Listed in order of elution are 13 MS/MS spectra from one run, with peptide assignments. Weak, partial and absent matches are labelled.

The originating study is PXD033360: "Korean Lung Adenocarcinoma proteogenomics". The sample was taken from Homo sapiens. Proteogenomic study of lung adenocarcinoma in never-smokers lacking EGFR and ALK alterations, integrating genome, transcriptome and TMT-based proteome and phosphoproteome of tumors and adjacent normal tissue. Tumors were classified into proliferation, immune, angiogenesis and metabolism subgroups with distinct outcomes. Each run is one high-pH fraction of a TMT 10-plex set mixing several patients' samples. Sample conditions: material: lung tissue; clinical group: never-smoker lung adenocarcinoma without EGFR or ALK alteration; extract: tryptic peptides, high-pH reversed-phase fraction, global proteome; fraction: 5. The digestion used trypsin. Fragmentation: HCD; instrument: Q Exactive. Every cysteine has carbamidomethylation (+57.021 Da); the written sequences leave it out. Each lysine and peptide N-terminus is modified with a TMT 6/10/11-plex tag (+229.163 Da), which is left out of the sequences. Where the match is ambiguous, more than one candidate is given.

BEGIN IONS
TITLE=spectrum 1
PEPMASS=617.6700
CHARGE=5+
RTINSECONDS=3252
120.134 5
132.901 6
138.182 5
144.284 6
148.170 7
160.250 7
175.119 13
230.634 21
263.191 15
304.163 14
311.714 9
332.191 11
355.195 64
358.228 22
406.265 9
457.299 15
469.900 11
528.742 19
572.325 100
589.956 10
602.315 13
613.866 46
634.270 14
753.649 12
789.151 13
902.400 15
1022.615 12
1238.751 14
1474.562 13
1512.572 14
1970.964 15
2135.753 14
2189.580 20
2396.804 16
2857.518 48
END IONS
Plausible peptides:
* QVDHENDDADREDEEHSQEDRER at M+2 (prob. 0.90)
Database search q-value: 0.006 | Source protein: DmX-like protein 2 (DMXL2, Q8TDJ6) | Protein positions: 418-440
Fragment ions: y1+ (175.119) | y3++ (230.634) | y2+ (304.163) | b4++ (355.195) | b1+ (358.228) | b2+ (457.299) | y8++ (528.742) | b3+ (572.325) | p-NH3^5 (613.866) | y15+++ (634.270) | y7-NH3+ (902.400)

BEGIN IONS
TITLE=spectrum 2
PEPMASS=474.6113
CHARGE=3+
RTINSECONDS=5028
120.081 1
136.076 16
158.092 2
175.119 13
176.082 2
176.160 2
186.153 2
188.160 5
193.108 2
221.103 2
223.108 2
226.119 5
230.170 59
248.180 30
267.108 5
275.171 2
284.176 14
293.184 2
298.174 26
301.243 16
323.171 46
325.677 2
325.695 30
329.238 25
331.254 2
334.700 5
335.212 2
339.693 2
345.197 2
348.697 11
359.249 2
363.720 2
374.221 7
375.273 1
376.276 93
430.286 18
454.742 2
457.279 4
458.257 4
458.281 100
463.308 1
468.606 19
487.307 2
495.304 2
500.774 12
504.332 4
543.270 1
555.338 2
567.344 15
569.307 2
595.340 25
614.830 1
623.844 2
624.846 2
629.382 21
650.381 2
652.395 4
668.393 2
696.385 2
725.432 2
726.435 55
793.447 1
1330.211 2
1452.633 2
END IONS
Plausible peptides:
* VEHTPD(-18.01)GVK (prob. 0.80)
* anything else (prob. 0.20)
Fragment ions: intact tag (230.170) | int(EH) (267.108) | b3++ (298.174) | a1+ (301.243) | b1+ (329.238) | b4-H2O++ (339.693) | b4++ (348.697) | y1-NH3+ (359.249) | y5++ (363.720) | y1+ (376.276) | a2+ (430.286) | b2+ (458.281) | p-H2O+++ (468.606) | a3+ (567.344) | b3+ (595.340) | y4+ (629.382) | a4+ (668.393) | b4+ (696.385) | y5+ (726.435) | b5+ (793.447)

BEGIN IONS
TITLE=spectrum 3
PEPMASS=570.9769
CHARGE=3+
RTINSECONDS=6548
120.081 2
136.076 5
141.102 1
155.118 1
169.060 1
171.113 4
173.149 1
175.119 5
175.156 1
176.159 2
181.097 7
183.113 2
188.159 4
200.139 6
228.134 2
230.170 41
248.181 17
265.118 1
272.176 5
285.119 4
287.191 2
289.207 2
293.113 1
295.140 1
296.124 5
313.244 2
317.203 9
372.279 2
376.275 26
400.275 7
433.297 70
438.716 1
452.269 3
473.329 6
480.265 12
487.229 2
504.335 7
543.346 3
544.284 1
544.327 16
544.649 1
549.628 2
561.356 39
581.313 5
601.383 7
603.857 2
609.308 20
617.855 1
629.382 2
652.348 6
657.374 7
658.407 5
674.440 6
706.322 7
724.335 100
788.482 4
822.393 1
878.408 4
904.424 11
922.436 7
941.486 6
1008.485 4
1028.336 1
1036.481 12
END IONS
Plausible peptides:
* SYEDPTNIQGK at M+1 (prob. 0.99)
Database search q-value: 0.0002 | Source protein: Spectrin alpha chain, erythrocytic 1 (SPTA1, P02549) | Protein positions: 80-90
Fragment ions: imm Y (136.076) | int(NI-CO) (200.139) | int(NI) (228.134) | intact tag (230.170) | int(YE-CO) (265.118) | a1+ (289.207) | int(YE) (293.113) | b1+ (317.203) | y1+ (376.275) | y2+ (433.297) | a2+ (452.269) | b2+ (480.265) | y3-H2O+ (543.346) | y3-NH3+ (544.327) | y3+ (561.356) | a3+ (581.313) | b3+ (609.308) | y4+ (674.440) | b4-H2O+ (706.322) | b4+ (724.335) | y5+ (788.482) | b6-H2O+ (904.424) | b6+ (922.436) | a7+ (1008.485) | b7+ (1036.481)

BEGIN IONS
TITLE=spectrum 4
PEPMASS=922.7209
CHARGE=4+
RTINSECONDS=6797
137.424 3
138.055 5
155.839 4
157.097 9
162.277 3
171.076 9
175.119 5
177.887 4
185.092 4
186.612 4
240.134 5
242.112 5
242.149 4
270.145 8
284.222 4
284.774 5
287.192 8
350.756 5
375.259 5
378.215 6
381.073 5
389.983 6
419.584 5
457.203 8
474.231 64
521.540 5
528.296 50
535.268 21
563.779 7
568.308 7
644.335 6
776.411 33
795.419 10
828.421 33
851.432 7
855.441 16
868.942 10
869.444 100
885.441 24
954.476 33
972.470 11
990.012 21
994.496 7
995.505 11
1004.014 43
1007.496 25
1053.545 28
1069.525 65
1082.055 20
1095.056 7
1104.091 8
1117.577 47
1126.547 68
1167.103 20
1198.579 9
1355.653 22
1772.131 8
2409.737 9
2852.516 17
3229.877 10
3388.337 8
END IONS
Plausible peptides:
* GPSGPP(+15.99)GP(+15.99)DGNKGEP(+15.99)GVVGAVGTAGPSGPSGLP(+15.99)GER (prob. 0.65)
* anything else (prob. 0.35)
Fragment ions: int(GV) (157.097) | int(P(+15.99)G) (171.076) | y1+ (175.119) | int(PS) (185.092) | int(PSG) (242.112) | int(P(+15.99)GV) (270.145) | b1+ (287.192) | y4-NH3+ (457.203) | y4+ (474.231) | b4+ (528.296) | y11++ (535.268) | y12++ (563.779) | y6+ (644.335) | b12++ (776.411) | b7+ (795.419) | y8+ (828.421) | b14++ (869.444) | y9+ (885.441) | b16++ (954.476) | y10+ (972.470) | b17-NH3++ (995.505) | b17++ (1004.014) | b18++ (1053.545) | y11+ (1069.525) | b19++ (1082.055) | b20++ (1117.577) | y12+ (1126.547) | b21++ (1167.103) | y15+ (1355.653)

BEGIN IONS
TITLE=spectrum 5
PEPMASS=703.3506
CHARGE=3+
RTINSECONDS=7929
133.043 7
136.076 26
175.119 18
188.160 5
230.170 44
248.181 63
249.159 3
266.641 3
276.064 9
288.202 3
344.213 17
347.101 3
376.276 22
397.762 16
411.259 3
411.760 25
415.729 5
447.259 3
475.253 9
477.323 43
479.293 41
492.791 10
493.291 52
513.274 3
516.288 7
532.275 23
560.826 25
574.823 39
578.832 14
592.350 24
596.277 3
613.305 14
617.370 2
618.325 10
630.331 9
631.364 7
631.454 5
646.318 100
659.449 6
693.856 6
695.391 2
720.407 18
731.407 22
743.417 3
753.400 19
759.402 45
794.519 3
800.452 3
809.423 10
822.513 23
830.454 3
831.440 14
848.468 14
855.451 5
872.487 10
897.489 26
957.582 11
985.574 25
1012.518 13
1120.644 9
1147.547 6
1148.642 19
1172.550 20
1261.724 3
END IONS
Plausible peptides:
* NMGNLICDAM(+15.99)INNNLR (prob. 0.90)
Error: +5.9 ppm | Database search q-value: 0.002 | Source protein: 5'-nucleotidase (NT5E, P21589) | Protein positions: 359-374
Fragment ions: imm C(cam) (133.043) | y1+ (175.119) | intact tag (230.170) | y2+ (288.202) | b1+ (344.213) | int(CDA) (347.101) | a2+ (447.259) | b2+ (475.253) | y4+ (516.288) | b3+ (532.275) | y5-NH3+ (613.305) | a4+ (618.325) | y5+ (630.331) | b4+ (646.318) | a5+ (731.407) | y6+ (743.417) | b5+ (759.402) | b6-NH3+ (855.451) | b6+ (872.487) | y8-CH4SO+ (897.489) | y9-CH4SO+ (1012.518) | b8+ (1147.547) | y10-CH4SO+ (1172.550)

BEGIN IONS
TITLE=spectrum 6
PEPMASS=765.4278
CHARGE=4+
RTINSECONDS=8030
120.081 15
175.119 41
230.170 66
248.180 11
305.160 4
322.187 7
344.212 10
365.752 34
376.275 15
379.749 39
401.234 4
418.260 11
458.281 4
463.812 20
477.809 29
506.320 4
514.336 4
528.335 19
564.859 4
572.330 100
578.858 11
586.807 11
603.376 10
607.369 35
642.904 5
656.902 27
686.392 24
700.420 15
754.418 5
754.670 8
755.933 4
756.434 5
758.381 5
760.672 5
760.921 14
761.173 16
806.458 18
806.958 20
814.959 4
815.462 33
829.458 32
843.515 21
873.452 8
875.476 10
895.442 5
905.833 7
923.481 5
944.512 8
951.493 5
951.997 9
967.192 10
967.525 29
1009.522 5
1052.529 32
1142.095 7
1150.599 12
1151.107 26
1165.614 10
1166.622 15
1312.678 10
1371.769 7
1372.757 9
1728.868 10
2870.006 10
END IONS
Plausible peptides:
* NGKPVTTGVSETVFLPREDHLFR at M+1 (prob. 0.99)
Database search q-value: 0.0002 | Source protein: HLA class II histocompatibility antigen, DR alpha chain (HLA-DRA, P01903) | Protein positions: 149-171
Fragment ions: imm F (120.081) | y1+ (175.119) | intact tag (230.170) | y2-NH3+ (305.160) | y2+ (322.187) | b1+ (344.212) | b3++ (379.749) | b2+ (401.234) | b5++ (477.809) | b6++ (528.335) | y4+ (572.330) | b7++ (578.858) | b8++ (607.369) | b9++ (656.902) | b10++ (700.420) | b11-H2O++ (755.933) | b11-H2O++ isotope (756.434) | p-H2O++++ (760.672) | p-NH3++++ (760.921) | p-NH3++++ isotope (761.173) | b12-H2O++ (806.458) | b12-H2O++ isotope (806.958) | b12++ (815.462) | b19+++ (829.458) | y14++ (873.452) | y16++ (951.493) | y16++ isotope (951.997) | y20-NH3++ (1142.095) | y20++ (1150.599) | y20++ isotope (1151.107) | y9-NH3+ (1165.614) | y9-NH3+ isotope (1166.622) | y10-NH3+ (1312.678) | y14-NH3+ (1728.868)

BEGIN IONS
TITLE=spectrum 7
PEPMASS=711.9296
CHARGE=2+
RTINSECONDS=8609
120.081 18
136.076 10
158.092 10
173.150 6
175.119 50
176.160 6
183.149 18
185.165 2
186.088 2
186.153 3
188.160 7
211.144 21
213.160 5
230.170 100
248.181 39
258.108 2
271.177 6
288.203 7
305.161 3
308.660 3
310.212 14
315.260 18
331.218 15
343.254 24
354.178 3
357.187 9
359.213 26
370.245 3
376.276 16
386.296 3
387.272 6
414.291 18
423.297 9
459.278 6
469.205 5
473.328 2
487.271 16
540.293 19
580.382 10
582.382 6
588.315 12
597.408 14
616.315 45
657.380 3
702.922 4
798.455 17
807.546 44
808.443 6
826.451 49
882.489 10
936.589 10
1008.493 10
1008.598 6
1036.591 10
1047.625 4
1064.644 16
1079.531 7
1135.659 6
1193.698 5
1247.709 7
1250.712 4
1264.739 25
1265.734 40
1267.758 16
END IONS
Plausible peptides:
* EQEPIPIVLR (prob. 0.99)
Error: +0.1 ppm | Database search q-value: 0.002 | Source protein: Rho GTPase-activating protein 1 (ARHGAP1, Q07960) | Protein positions: 255-264
Fragment ions: y1-NH3+ (158.092) | y1+ (175.119) | int(PI-CO) (183.149) | int(IV-CO) (185.165) | int(PI) (211.144) | int(IV) (213.160) | intact tag (230.170) | int(QE) (258.108) | y2-NH3+ (271.177) | y2+ (288.203) | int(PIV) (310.212) | a1+ (331.218) | b1+ (359.213) | y3-NH3+ (370.245) | y3+ (387.272) | int(IPIV) (423.297) | a2+ (459.278) | b2+ (487.271) | y5-NH3+ (580.382) | a3+ (588.315) | y5+ (597.408) | b3+ (616.315) | p-H2O++ (702.922) | a5+ (798.455) | y7+ (807.546) | b5-H2O+ (808.443) | b5+ (826.451) | y8+ (936.589) | a7+ (1008.598) | b7+ (1036.591) | y9-NH3+ (1047.625) | y9+ (1064.644) | b8+ (1135.659)

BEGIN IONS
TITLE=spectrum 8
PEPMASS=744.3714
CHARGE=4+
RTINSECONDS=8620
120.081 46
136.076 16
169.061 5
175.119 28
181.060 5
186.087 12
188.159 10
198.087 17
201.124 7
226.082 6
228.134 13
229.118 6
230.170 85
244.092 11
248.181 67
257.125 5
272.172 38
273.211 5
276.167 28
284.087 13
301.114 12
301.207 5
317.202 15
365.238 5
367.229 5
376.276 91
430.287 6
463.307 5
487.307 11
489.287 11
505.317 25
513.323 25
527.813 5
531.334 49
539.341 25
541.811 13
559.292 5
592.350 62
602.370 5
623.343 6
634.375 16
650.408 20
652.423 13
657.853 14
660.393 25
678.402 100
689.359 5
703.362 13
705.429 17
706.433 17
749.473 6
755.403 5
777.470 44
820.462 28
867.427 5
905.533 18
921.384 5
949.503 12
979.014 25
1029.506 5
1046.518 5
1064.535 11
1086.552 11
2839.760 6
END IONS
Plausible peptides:
* SLTFVQAGQDLEENM(+15.99)DEDISEK at M+2 (prob. 0.95)
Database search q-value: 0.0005 | Source protein: NudC domain-containing protein 1 (NUDCD1, Q96RS6) | Protein positions: 251-272
Fragment ions: imm F (120.081) | int(GQ) (186.087) | int(IS) (201.124) | int(VQ) (228.134) | int(DL) (229.118) | intact tag (230.170) | int(QD) (244.092) | int(QAG) (257.125) | int(GQD) (301.114) | b1+ (317.202) | y1+ (376.276) | b2+ (430.287) | y2-H2O+ (487.307) | y2+ (505.317) | b3-H2O+ (513.323) | b3+ (531.334) | y3+ (592.350) | a4+ (650.408) | b4-H2O+ (660.393) | b4+ (678.402) | y4+ (705.429) | y4+ isotope (706.433) | a5+ (749.473) | b5+ (777.470) | y5+ (820.462) | b6+ (905.533) | y6+ (949.503) | y7-H2O+ (1046.518) | y7+ (1064.535)

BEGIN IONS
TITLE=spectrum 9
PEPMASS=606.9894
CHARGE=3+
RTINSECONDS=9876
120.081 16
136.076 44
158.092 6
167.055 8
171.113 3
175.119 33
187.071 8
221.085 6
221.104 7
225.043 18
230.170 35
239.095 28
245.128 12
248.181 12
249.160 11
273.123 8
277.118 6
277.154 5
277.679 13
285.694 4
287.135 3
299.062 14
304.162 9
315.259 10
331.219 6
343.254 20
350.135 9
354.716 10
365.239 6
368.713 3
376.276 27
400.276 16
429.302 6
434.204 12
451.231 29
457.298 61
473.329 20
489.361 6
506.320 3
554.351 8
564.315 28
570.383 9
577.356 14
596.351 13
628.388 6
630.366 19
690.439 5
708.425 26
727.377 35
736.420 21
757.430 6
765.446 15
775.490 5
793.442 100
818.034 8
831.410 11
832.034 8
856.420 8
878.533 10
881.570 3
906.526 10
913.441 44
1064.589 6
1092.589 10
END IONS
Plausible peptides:
* LGGPE(-18.01)AGLGEYLFER (prob. 0.90)
Error: -2.8 ppm | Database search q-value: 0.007 | Source protein: Ferritin light chain (FTL, P02792) | Protein positions: 155-169
Fragment ions: imm F (120.081) | imm Y (136.076) | y1-NH3+ (158.092) | int(GL) (171.113) | y1+ (175.119) | int(GE) (187.071) | intact tag (230.170) | int(YL-CO) (249.160) | int(FE) (277.118) | int(YL) (277.154) | y2-NH3+ (287.135) | y2+ (304.162) | a1+ (315.259) | b1+ (343.254) | int(GEY) (350.135) | b2+ (400.276) | a3+ (429.302) | y3-NH3+ (434.204) | y3+ (451.231) | b3+ (457.298) | b4+ (554.351) | y4+ (564.315) | a6+ (708.425) | y5+ (727.377) | b6+ (736.420) | a7+ (765.446) | b7+ (793.442) | y6+ (856.420) | a8+ (878.533) | b8+ (906.526) | y7+ (913.441) | a10+ (1064.589) | b10+ (1092.589)

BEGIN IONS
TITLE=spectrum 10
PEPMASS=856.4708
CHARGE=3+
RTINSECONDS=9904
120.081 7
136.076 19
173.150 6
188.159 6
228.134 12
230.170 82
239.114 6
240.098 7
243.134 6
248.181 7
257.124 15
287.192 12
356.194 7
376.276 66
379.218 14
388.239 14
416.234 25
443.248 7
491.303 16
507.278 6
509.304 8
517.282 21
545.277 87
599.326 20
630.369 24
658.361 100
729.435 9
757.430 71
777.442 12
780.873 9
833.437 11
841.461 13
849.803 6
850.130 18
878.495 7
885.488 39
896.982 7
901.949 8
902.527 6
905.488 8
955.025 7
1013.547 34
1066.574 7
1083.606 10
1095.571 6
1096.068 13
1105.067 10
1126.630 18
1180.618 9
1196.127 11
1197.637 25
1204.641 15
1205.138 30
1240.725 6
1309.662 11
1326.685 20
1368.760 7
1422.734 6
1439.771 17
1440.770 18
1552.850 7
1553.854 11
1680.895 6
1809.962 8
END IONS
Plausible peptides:
* GEEIVQQLIENSTTFRDK at M+2 (prob. 0.99)
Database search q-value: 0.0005 | Source protein: tRNA (adenine(58)-N(1))-methyltransferase non-catalytic subunit TRM6 (TRMT6, Q9UJA5) | Protein positions: 121-138
Fragment ions: imm F (120.081) | int(VQ) (228.134) | intact tag (230.170) | int(EI) (243.134) | int(QQ) (257.124) | b1+ (287.192) | int(VQQ) (356.194) | y1+ (376.276) | a2+ (388.239) | b2+ (416.234) | y2+ (491.303) | a3+ (517.282) | b3+ (545.277) | y8++ (599.326) | a4+ (630.369) | b4+ (658.361) | a5+ (729.435) | b5+ (757.430) | y4-NH3+ (777.442) | p-H2O+++ (849.803) | p-NH3+++ (850.130) | y5-NH3+ (878.495) | b6+ (885.488) | b7+ (1013.547) | y7-NH3+ (1066.574) | y7+ (1083.606) | b17++ (1095.571) | b17++ isotope (1096.068) | b8+ (1126.630) | y8-NH3+ (1180.618) | y8+ (1197.637) | y9-NH3+ (1309.662) | y9+ (1326.685) | b10+ (1368.760) | y10-NH3+ (1422.734) | y10+ (1439.771) | y10+ isotope (1440.770) | y11+ (1552.850) | y11+ isotope (1553.854)

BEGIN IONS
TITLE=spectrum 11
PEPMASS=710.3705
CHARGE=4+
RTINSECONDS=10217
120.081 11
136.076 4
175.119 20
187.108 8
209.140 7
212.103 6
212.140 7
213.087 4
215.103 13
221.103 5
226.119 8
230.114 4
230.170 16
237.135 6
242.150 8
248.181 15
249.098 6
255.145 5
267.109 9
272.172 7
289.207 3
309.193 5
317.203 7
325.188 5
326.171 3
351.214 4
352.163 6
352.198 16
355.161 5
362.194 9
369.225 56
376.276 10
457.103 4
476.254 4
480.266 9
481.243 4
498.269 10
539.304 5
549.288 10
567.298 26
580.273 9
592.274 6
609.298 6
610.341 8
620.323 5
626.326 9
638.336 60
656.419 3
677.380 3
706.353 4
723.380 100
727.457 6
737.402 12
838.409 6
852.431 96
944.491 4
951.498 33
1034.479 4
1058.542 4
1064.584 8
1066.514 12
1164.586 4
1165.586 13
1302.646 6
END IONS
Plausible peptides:
* SYSAVDVLQTLEHVDLDPQEPPR at M+1 (prob. 0.98)
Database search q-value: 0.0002 | Source protein: Malonyl-CoA-acyl carrier protein transacylase, mitochondrial (MCAT, Q8IVS2) | Protein positions: 368-390
Fragment ions: imm Y (136.076) | y1+ (175.119) | int(VD-CO) (187.108) | int(HV-CO) (209.140) | int(QT-H2O) (212.103) | int(DP) (213.087) | int(VD) (215.103) | int(PQ) (226.119) | int(QT) (230.114) | intact tag (230.170) | int(HV) (237.135) | int(LQ) (242.150) | int(EH-H2O) (249.098) | y2-NH3+ (255.145) | int(EH) (267.109) | y2+ (272.172) | a1+ (289.207) | b1+ (317.203) | int(LDP) (326.171) | y3-H2O+ (351.214) | int(HVD) (352.163) | y3-NH3+ (352.198) | int(PQE) (355.161) | y6++ (362.194) | y3+ (369.225) | b2+ (480.266) | y4-NH3+ (481.243) | y4+ (498.269) | a3+ (539.304) | b3+ (567.298) | y5-NH3+ (609.298) | a4+ (610.341) | b4-H2O+ (620.323) | y5+ (626.326) | b4+ (638.336) | y6-NH3+ (706.353) | y6+ (723.380) | b5+ (737.402) | y7+ (838.409) | b6+ (852.431) | b7+ (951.498) | b8+ (1064.584) | y9+ (1066.514) | y10+ (1165.586) | y11+ (1302.646)

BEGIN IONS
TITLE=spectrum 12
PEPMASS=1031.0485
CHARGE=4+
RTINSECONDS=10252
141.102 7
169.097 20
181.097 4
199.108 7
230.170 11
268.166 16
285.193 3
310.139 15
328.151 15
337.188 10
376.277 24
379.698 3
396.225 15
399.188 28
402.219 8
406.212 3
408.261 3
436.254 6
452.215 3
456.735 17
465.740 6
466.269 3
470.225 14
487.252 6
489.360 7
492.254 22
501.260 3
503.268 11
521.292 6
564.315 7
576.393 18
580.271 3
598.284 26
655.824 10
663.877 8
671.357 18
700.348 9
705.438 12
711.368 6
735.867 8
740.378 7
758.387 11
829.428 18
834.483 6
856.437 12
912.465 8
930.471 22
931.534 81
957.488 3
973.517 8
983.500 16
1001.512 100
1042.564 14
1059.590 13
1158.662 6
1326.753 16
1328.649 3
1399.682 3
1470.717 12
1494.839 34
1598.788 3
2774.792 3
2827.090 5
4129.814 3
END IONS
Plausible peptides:
* GDTPASATAPTEAAQIISAAGDTLSVPAPAVQPEESLK at M+1 (prob. 0.99)
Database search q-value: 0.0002 | Source protein: MICOS complex subunit MIC60 (IMMT, Q16891) | Protein positions: 133-170
Fragment ions: int(PA-CO) (141.102) | int(PA) (169.097) | int(TP-H2O) (181.097) | int(TP) (199.108) | intact tag (230.170) | int(VPA) (268.166) | int(PTE-H2O) (310.139) | int(PTE) (328.151) | int(PAPA) (337.188) | y1+ (376.277) | int(PAVQ) (396.225) | int(APTE) (399.188) | b2+ (402.219) | int(PAPAV) (436.254) | y6++ (466.269) | int(PTEAA) (470.225) | y2+ (489.360) | b3+ (503.268) | y7-H2O++ (521.292) | int(PAPAVQ) (564.315) | y3+ (576.393) | int(PTEAAQ) (598.284) | y10++ (663.877) | b5+ (671.357) | y4+ (705.438) | b6-H2O+ (740.378) | b6+ (758.387) | b7+ (829.428) | y5+ (834.483) | b8-H2O+ (912.465) | b8+ (930.471) | y6+ (931.534) | a9+ (973.517) | b9-H2O+ (983.500) | b9+ (1001.512) | y7-NH3+ (1042.564) | y7+ (1059.590) | y8+ (1158.662) | y10+ (1326.753) | b12+ (1328.649) | b13+ (1399.682) | b14+ (1470.717) | y12+ (1494.839) | b15+ (1598.788)

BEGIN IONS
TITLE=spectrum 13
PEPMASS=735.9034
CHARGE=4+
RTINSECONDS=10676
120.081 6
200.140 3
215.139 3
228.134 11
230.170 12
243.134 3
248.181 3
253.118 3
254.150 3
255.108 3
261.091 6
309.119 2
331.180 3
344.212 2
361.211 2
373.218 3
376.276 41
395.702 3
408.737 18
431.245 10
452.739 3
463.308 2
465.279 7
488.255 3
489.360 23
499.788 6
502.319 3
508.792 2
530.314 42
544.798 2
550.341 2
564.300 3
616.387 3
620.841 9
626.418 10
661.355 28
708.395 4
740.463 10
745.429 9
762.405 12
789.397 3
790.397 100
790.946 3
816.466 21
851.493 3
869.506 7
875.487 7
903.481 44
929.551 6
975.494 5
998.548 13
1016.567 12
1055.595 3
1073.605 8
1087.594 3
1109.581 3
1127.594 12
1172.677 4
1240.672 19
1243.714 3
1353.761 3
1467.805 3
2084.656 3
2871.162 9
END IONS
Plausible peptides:
* NSVMELIANGTLNILEEENHIK at M+1 (prob. 0.95)
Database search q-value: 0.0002 | Source protein: Exportin-5 (XPO5, Q9HAV4) | Protein positions: 92-113
Fragment ions: int(LN-CO) (200.140) | int(TL) (215.139) | int(LN) (228.134) | intact tag (230.170) | int(EL) (243.134) | int(ME) (261.091) | b1+ (344.212) | y1+ (376.276) | b2+ (431.245) | y2+ (489.360) | a3+ (502.319) | b3+ (530.314) | y7++ (564.300) | y8++ (620.841) | y3+ (626.418) | b4+ (661.355) | y4+ (740.463) | a5+ (762.405) | b5+ (790.397) | y11++ (790.946) | y5-H2O+ (851.493) | y5+ (869.506) | a6+ (875.487) | b6+ (903.481) | y6+ (998.548) | b7+ (1016.567) | b8+ (1087.594) | y7-H2O+ (1109.581) | y7+ (1127.594) | y8+ (1240.672) | y9+ (1353.761) | y10+ (1467.805)